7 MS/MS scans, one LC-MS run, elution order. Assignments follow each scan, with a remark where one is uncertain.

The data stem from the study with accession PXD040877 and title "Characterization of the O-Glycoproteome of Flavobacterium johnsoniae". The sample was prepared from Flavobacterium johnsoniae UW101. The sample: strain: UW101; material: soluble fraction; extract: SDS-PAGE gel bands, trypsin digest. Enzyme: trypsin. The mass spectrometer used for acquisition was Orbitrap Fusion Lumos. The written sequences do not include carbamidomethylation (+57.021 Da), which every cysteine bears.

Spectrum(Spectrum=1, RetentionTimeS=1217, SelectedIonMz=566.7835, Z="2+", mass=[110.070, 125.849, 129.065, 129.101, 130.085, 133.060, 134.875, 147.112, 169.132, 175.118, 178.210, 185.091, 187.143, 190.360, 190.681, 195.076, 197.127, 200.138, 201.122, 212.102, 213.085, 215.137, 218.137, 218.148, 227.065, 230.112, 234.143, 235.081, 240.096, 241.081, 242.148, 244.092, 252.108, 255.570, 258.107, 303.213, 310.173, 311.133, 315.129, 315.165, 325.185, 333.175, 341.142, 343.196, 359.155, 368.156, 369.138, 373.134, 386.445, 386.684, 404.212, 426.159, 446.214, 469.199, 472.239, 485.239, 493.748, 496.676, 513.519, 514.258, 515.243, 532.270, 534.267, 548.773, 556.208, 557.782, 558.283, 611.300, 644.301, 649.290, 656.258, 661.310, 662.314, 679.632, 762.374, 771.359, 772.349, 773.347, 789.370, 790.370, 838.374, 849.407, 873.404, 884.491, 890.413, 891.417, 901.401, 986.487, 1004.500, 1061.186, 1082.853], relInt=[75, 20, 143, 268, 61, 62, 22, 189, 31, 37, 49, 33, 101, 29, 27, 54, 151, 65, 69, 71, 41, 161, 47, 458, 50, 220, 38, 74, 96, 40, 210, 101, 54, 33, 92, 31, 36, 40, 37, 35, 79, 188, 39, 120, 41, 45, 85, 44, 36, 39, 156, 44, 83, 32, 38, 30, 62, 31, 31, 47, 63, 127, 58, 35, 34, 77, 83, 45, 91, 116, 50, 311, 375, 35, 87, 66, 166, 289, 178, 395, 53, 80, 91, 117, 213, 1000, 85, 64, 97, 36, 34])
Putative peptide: none found
Part of the spectrum fits: GALTQEQADAK (2+), giving 129.065: b2, 147.112: y1, 218.148: y2, 242.148: b3, 333.175: y3, 343.196: b4, 404.212: y4, 532.270: y5, 661.310: y6, 789.370: y7

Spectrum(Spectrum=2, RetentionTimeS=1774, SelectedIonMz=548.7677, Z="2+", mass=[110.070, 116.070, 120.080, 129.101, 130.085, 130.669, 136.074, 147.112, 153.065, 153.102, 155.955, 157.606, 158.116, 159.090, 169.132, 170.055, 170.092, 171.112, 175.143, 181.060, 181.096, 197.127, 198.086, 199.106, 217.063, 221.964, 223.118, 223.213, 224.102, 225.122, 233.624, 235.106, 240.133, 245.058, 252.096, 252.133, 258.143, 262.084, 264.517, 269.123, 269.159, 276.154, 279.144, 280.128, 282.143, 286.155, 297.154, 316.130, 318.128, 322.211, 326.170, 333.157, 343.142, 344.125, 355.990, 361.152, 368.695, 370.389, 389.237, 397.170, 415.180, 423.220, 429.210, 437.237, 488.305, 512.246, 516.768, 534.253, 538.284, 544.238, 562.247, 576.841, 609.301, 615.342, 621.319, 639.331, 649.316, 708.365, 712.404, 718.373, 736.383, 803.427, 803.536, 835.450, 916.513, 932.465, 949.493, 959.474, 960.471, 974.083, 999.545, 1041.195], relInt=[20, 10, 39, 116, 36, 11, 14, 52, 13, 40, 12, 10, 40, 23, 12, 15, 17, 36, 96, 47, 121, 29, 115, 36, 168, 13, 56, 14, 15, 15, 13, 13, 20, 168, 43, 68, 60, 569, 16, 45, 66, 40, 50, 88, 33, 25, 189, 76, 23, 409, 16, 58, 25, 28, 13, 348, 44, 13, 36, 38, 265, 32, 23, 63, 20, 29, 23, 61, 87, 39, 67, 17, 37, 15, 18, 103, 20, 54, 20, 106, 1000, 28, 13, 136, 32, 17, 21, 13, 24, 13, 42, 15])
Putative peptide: unidentified

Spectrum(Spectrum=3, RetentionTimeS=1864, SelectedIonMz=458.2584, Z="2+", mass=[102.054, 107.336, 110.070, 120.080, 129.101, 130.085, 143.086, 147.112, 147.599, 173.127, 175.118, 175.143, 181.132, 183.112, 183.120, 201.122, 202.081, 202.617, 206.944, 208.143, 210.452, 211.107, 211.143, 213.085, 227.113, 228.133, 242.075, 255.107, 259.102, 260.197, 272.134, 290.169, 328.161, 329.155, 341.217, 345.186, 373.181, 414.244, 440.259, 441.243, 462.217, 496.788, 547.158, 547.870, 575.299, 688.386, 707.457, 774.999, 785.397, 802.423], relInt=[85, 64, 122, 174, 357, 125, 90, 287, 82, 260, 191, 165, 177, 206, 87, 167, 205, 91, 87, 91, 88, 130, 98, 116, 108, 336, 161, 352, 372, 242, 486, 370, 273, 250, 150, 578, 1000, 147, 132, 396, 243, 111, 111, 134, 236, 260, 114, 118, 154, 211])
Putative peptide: NLLEGELK (prob. 0.55)
What each peak is: 102.054: immonium E, 129.101: y1-H2O, 130.085: y1-NH3, 147.112: y1, 211.107: b2-NH3, 228.133: b2, 260.197: y2, 341.217: b3, 575.299: y5, 688.386: y6

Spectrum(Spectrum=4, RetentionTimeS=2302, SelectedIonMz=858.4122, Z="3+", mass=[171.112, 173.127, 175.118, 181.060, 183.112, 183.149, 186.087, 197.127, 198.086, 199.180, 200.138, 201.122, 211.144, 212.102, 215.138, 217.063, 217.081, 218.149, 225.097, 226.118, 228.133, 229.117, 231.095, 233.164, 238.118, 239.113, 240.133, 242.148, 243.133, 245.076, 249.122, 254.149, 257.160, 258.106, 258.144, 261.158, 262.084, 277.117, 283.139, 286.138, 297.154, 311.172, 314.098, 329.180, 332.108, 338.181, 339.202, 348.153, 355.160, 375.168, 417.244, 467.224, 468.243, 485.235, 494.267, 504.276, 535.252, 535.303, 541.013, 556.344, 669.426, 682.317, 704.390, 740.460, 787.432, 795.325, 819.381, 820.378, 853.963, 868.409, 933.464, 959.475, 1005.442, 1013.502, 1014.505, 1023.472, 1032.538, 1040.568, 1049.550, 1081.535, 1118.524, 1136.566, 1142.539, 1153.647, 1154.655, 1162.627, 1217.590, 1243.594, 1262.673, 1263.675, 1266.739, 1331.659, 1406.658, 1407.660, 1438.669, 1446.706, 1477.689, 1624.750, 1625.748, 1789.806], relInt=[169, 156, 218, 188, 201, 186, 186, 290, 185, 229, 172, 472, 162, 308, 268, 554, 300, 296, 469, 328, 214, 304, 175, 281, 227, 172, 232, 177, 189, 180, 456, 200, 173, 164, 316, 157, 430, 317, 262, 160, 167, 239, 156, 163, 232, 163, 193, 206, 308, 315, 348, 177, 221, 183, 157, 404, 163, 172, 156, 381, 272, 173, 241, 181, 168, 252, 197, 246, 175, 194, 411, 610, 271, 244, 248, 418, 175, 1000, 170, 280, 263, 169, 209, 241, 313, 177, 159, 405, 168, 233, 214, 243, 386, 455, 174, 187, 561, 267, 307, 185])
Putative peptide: FEAADKGTIFLDEIGDM[Oxidation]SLSAQAK (prob. 0.90)
What each peak is: 200.138: y2-H2O, 201.122: y2-NH3, 218.149: y2, 249.122: a2, 277.117: b2, 329.180: y3-NH3, 348.153: b3, 417.244: y4, 504.276: y5, 704.390: y7, 787.432: y8-CH4SO, 820.378: b8, 933.464: b9, 959.475: y10-CH4SO, 1023.472: y10, 1136.566: y11
Looks chimeric with: KLNTVIANADIIITTTGNKDIVLGEHFEQMK (4+), giving 535.252: y4, 556.344: b5, 669.426: b6, 682.317: y5, 740.460: b7, 819.381: y6, 1005.442: y8, 1040.568: b10, 1118.524: y9, 1153.647: b11, 1217.590: y10, 1266.739: b12

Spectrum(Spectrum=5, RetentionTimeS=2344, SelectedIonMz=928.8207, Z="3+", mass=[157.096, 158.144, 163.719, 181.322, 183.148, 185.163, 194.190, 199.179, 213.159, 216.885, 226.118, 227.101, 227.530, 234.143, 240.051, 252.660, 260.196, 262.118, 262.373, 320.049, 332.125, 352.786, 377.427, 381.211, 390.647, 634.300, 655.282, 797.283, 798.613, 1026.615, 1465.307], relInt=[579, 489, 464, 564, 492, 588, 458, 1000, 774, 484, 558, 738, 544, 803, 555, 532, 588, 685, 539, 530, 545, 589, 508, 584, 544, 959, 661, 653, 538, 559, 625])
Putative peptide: no reliable match

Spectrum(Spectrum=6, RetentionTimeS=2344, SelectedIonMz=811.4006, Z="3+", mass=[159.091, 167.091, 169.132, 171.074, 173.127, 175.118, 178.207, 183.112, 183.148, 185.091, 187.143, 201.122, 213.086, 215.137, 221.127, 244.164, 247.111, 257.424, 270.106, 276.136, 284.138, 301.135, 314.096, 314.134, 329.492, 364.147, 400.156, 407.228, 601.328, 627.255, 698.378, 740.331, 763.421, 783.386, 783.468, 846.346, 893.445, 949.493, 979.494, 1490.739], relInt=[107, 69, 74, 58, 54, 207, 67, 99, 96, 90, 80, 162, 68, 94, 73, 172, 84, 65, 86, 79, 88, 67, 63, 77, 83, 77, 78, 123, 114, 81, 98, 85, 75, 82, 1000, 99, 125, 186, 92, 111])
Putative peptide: not identified

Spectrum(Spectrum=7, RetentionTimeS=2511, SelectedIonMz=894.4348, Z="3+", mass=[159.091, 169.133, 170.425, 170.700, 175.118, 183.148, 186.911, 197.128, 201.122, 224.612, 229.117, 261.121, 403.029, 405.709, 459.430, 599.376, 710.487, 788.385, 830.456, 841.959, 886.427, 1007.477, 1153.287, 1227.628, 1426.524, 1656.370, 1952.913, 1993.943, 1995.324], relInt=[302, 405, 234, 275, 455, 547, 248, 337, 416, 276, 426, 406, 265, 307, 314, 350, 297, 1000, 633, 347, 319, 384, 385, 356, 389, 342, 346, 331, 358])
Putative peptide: no peptide assigned